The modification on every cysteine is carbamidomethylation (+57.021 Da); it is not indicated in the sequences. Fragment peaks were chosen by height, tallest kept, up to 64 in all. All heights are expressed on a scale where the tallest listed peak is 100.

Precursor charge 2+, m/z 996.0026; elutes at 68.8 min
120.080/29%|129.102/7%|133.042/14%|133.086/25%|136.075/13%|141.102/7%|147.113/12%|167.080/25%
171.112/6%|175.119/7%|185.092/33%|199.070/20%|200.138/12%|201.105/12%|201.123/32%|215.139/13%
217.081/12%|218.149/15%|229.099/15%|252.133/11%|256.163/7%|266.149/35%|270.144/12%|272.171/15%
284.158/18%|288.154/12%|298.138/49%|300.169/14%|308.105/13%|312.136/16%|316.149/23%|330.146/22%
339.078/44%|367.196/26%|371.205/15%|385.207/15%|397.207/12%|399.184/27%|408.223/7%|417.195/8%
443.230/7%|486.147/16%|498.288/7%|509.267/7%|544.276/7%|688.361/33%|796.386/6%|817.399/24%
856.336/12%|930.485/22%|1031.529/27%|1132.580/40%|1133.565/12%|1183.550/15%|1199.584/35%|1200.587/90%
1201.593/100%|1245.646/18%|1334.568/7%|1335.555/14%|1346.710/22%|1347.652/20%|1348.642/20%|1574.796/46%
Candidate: ESVTPMTLTTLEGGNLEAK
Assignment confidence: 0.99
PTMs: none
Mass error: -1.1 ppm
Explained intensity: 39%
Cleavages seen: 11 of 18
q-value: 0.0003
From protein: Lipocalin-1 (LCN1, P31025)
Residues: 52-70
Observed mass: 1989.991 Da
Cleavage: one end was not made by the enzyme
Annotated peaks:
120.080/29% <?>|129.102/7% <y1-H2O>|133.042/14% <?>|133.086/25% <?>|136.075/13% <?>|141.102/7% <?>|147.113/12% <y1>|167.080/25% <?>
171.112/6% <?>|175.119/7% <?>|185.092/33% <?>|199.070/20% <b2-H2O>|200.138/12% <y2-H2O>|201.105/12% <?>|201.123/32% <y2-NH3>|215.139/13% <?>
217.081/12% <b2>|218.149/15% <y2>|229.099/15% <?>|252.133/11% <?>|256.163/7% <?>|266.149/35% <?>|270.144/12% <?>|272.171/15% <?>
284.158/18% <?>|288.154/12% <a3>|298.138/49% <b3-H2O>|300.169/14% <?>|308.105/13% <?>|312.136/16% <int TPM-H2O>|316.149/23% <b3>|330.146/22% <int TPM>
339.078/44% <?>|367.196/26% <?>|371.205/15% <?>|385.207/15% <int SVTP>|397.207/12% <?>|399.184/27% <b4-H2O>|408.223/7% <?>|417.195/8% <b4>
443.230/7% <int PMTL>|486.147/16% <?>|498.288/7% <?>|509.267/7% <?>|544.276/7% <int PMTLT>|688.361/33% <y7>|796.386/6% <?>|817.399/24% <y8>
856.336/12% <?>|930.485/22% <y9>|1031.529/27% <y10>|1132.580/40% <y11>|1133.565/12% <?>|1183.550/15% <?>|1199.584/35% <?>|1200.587/90% <?>
1201.593/100% <?>|1245.646/18% <?>|1334.568/7% <?>|1335.555/14% <?>|1346.710/22% <y13>|1347.652/20% <?>|1348.642/20% <?>|1574.796/46% <y15>

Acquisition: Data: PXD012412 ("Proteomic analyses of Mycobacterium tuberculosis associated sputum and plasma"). The study covers Mycobacterium tuberculosis and Homo sapiens. Sample conditions: extract: FASP tryptic digest. Digestion was done with trypsin. Mass spectrometer Q Exactive, fragmentation HCD.